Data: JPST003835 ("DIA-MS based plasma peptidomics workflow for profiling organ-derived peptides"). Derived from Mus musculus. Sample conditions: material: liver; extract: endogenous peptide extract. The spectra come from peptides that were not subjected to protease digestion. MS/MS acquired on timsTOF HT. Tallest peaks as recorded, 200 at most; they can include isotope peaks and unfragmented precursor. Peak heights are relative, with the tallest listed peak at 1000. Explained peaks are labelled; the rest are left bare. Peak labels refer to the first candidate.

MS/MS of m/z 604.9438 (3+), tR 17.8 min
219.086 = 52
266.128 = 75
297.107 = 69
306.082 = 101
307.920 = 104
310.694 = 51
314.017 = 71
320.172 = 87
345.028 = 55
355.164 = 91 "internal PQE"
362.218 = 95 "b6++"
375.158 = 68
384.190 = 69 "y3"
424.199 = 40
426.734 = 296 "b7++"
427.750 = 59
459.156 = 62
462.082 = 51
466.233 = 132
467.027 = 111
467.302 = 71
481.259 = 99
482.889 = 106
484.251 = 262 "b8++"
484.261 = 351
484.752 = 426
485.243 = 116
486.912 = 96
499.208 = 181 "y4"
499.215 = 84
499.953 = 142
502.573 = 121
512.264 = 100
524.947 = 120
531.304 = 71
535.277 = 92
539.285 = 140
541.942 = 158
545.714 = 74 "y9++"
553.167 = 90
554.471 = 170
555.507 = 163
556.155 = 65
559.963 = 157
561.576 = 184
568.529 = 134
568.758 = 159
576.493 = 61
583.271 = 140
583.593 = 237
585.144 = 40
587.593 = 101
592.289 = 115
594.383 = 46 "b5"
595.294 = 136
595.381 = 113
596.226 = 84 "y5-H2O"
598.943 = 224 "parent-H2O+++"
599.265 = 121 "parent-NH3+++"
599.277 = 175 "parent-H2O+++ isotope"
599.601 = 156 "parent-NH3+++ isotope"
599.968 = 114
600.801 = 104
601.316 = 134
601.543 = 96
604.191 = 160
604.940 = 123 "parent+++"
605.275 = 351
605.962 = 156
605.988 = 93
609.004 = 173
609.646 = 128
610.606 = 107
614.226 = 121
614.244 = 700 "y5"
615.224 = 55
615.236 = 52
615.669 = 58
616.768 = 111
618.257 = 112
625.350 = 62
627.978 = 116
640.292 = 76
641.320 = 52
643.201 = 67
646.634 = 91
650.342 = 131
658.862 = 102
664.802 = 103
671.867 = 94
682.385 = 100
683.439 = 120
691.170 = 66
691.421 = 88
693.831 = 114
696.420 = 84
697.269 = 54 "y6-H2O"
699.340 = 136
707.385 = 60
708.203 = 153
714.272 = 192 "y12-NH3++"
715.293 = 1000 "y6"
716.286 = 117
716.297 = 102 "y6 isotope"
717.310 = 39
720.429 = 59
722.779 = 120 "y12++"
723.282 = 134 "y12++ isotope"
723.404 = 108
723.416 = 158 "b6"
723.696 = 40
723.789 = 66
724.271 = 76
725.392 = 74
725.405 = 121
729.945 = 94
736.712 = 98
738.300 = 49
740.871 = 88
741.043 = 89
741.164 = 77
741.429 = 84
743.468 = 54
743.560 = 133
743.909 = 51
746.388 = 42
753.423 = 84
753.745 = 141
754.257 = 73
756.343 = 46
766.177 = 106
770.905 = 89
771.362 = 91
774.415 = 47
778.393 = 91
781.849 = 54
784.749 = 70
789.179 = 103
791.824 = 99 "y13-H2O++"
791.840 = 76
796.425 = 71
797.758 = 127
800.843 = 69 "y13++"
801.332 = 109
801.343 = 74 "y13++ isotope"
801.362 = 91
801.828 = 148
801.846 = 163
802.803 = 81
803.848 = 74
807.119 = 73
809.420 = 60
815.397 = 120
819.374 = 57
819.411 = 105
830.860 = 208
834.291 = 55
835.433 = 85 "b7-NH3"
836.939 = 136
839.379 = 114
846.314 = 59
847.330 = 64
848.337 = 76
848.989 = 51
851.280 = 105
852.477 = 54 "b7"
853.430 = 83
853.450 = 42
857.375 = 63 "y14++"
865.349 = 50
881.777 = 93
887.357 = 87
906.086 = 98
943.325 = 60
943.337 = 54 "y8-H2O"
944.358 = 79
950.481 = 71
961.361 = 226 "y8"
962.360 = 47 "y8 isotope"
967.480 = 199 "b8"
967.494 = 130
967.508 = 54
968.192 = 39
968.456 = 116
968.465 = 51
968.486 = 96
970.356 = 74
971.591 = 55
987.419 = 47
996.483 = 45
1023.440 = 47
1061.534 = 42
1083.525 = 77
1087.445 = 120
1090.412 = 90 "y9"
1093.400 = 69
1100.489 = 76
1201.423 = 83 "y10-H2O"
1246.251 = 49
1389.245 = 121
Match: VIRPQEEDMTDDLDH
Assignment confidence: confident
Mods: none
Intensity explained: 26%